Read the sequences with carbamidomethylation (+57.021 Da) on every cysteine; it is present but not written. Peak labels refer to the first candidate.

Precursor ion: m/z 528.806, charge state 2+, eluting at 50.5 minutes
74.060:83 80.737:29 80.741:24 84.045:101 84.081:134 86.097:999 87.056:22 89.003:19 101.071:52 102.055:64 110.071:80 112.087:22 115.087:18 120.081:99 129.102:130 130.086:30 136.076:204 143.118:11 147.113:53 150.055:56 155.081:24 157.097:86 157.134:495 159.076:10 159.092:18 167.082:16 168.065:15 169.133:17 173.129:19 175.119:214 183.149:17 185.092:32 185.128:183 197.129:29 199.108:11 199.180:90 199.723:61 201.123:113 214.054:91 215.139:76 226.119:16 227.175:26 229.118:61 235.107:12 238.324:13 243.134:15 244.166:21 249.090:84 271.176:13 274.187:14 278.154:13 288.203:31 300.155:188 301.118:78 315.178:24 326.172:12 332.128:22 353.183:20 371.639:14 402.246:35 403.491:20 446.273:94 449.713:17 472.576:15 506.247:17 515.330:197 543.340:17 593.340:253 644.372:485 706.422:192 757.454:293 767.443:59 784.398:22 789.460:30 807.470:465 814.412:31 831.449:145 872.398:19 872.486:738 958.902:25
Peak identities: 84.045 (immonium E-H2O); 86.097 (immonium L/I); 101.071 (immonium Q); 102.055 (immonium E); 112.087 (immonium R-NH3); 157.134 (a2); 175.119 (y1); 185.128 (b2); 201.123 (internal LD-CO); 215.139 (internal IE-CO); 229.118 (internal LD); 243.134 (internal IE); 274.187 (y2); 300.155 (b3); 402.246 (y3); 515.330 (y4); 644.372 (y5); 757.454 (y6); 872.486 (y7)
Peptide call: ALDIELQVR (confident, 99%)
Chemical formula: C46H81N13O15 | Monoisotopic mass: 1055.5975 Da | Explained intensity: 56% | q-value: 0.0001 | Precursor neutral mass: 1055.597 Da | Order taken from the database: A1-L2
Probable second peptide in the scan: TM[Oxidation]TLFSALR, 2+, precursor 528.28. Ions: 249.090 (b2); 288.203 (y2); 446.273 (y4); 593.340 (y5); 706.422 (y6); 807.470 (y7)

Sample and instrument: The analysed material came from Schistosoma mansoni. Recorded for this sample: material: esophageal fragment; time: adult, 45 days after mouse infection. The digest was prepared with trypsin.